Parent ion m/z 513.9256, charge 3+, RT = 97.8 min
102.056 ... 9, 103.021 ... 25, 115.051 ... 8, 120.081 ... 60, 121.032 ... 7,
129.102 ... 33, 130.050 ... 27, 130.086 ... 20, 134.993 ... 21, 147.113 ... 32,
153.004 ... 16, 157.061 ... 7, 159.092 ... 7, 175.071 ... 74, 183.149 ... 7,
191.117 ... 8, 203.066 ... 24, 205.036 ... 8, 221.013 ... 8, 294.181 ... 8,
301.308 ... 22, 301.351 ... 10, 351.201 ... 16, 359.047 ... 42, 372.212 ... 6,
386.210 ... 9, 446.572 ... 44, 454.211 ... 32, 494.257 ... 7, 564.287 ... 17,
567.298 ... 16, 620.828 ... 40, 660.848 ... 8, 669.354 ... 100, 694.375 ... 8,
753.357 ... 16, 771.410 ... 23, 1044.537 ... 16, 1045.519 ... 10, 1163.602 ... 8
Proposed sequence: DSPLRFAGEICGFK
How sure: very strong
PTMs: none | Formula: C69H106N18O20S | Mass error: -0.1 ppm | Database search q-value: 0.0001 | Taxon: Mus musculus | Observed mass: 1538.755 Da | Order not fixed by the main ion series: D1-S2, R5-A7, G8-E9
Annotated peaks:
102.056 ... 9 <imm(E)>, 103.021 ... 25 <unassigned>, 115.051 ... 8 <unassigned>, 120.081 ... 60 <imm(F)>, 121.032 ... 7 <unassigned>,
129.102 ... 33 <y1-H2O>, 130.050 ... 27 <unassigned>, 130.086 ... 20 <y1-NH3>, 134.993 ... 21 <unassigned>, 147.113 ... 32 <y1>,
153.004 ... 16 <unassigned>, 157.061 ... 7 <unassigned>, 159.092 ... 7 <unassigned>, 175.071 ... 74 <a2>, 183.149 ... 7 <unassigned>,
191.117 ... 8 <unassigned>, 203.066 ... 24 <b2>, 205.036 ... 8 <unassigned>, 221.013 ... 8 <unassigned>, 294.181 ... 8 <y2>,
301.308 ... 22 <unassigned>, 301.351 ... 10 <unassigned>, 351.201 ... 16 <y3>, 359.047 ... 42 <unassigned>, 372.212 ... 6 <unassigned>,
386.210 ... 9 <unassigned>, 446.572 ... 44 <y12+++>, 454.211 ... 32 <y4>, 494.257 ... 7 <unassigned>, 564.287 ... 17 <y10++>,
567.298 ... 16 <y5>, 620.828 ... 40 <y11++>, 660.848 ... 8 <unassigned>, 669.354 ... 100 <y12++>, 694.375 ... 8 <unassigned>,
753.357 ... 16 <y7>, 771.410 ... 23 <unassigned>, 1044.537 ... 16 <unassigned>, 1045.519 ... 10 <unassigned>, 1163.602 ... 8 <unassigned>

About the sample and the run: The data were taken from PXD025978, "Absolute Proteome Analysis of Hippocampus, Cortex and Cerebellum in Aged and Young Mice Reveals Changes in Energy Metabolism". Origin (species): Mus musculus. Sample conditions: strain: C57BL/10J; extract: SDS lysate, MED FASP LysC and trypsin digest. Protease for the digest: trypsin. Setup: Q Exactive HF, HCD.